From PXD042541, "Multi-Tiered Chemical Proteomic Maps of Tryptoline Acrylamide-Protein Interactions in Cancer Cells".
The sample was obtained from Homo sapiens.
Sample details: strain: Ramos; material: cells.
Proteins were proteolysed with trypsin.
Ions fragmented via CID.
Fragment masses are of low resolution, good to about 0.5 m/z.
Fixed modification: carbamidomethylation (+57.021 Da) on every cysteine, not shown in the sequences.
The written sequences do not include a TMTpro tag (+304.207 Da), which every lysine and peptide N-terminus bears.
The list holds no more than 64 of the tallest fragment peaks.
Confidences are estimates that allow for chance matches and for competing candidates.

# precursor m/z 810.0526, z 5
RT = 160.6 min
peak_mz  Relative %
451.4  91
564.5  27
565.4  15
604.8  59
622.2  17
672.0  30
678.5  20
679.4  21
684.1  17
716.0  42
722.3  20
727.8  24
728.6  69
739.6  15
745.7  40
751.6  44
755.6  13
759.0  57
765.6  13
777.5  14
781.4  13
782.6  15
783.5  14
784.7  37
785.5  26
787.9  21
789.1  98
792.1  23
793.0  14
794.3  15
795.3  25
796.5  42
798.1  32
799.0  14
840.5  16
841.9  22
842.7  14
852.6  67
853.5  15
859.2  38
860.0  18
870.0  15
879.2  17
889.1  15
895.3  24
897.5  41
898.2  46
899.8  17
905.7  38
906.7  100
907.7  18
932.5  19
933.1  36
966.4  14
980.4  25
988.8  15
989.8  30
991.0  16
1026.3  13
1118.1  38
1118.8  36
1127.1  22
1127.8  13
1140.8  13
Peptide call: YIKDDVILNEPSADAPAALYQTIEENIK
Assignment confidence: confident
Calculated monoisotopic mass: 4045.2081 Da; Precursor mass error: +4.6 ppm; Bonds covered: 9 of 27; From protein: Integral membrane protein 2B (ITM2B, Q9Y287); Residues: 93-120; Species: Homo sapiens; Observed mass: 4045.227 Da; Order not shown by the fragments: Y1-V6, L8-E10, P11-S12, A13-D14, P16-E25
Peak assignments:
- 451.4: y(1)
- 564.5: y(2)
- 672.0: b(6)++
- 678.5: y(3)
- 728.6: b(7)++
- 906.7: b(10)++
- 933.1: y(14)++
- 1026.3: y(16)++
- 1118.1: y(18)++
- 1127.1: b(15)++